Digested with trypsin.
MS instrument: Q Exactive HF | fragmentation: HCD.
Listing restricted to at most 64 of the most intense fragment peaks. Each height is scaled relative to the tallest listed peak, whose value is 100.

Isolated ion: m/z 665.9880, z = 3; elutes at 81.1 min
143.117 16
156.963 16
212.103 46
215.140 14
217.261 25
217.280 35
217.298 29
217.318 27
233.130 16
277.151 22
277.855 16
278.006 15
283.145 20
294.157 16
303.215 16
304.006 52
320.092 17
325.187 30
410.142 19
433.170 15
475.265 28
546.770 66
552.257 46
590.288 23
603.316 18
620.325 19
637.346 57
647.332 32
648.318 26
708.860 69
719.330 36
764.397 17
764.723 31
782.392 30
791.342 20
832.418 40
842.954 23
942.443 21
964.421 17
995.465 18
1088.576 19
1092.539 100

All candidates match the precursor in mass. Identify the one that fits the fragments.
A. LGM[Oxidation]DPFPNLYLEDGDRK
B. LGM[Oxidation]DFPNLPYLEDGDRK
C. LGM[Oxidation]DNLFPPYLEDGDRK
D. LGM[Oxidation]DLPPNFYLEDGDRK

Candidate B, LGM[Oxidation]DFPNLPYLEDGDRK. Matched b and y ions: 8 for A, 13 for B, 10 for C and 8 for D.

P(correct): 99%
Identified fragments: a2 (143.117), int. PN (212.103), y2 (303.215), int. GM[Oxidation]D (320.092), int. PNL (325.187), int. M[Oxidation]DF (410.142), b4 (433.170), y4 (475.265), y9^2 (546.770), y5 (590.288), y10^2 (603.316), y12^2 (708.860), y6 (719.330), y13^2 (782.392), b7 (791.342), y7 (832.418), y8 (995.465), y9 (1092.539)